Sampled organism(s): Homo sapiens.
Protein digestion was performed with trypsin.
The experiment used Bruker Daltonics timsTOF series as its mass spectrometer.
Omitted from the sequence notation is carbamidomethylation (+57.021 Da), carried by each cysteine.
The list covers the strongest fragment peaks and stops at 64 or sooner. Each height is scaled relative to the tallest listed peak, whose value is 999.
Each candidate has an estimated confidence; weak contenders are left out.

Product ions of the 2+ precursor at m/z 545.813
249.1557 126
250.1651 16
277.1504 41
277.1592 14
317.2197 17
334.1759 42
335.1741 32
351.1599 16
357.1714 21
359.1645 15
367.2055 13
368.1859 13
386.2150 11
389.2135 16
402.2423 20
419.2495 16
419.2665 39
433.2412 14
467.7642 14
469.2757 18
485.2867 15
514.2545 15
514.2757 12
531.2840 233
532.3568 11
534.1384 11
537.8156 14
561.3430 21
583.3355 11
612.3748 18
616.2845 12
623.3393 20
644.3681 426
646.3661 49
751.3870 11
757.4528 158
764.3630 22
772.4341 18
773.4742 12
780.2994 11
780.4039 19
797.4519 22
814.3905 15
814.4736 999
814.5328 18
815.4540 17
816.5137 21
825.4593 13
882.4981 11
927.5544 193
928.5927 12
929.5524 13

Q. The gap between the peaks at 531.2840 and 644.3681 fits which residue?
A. Measured gap 113.0841 versus residue mass 113.0841: a match to leucine or isoleucine (L/I).

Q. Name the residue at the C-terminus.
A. Arginine, symbol R.

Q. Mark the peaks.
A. 402.2423: y3 +NLR; 531.2840: y4 +E; 644.3681: y5 +L; 757.4528: y6 +L; 814.4736: y7 +G; 927.5544: y8 +L; 277.1504: b2 +YL; 334.1759: b3 +G; 514.2545: y4-NH3; 797.4519: y7-NH3; 249.1557: a2; 357.1714: int. LEN

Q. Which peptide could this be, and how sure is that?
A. YLGLLENLR 99%

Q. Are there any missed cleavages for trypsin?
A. No missed cleavages.

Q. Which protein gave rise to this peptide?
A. Unconventional myosin-Ic (MYO1C, O00159), residues 648 to 656.

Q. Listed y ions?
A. y3, y4, y5, y6, y7 and y8.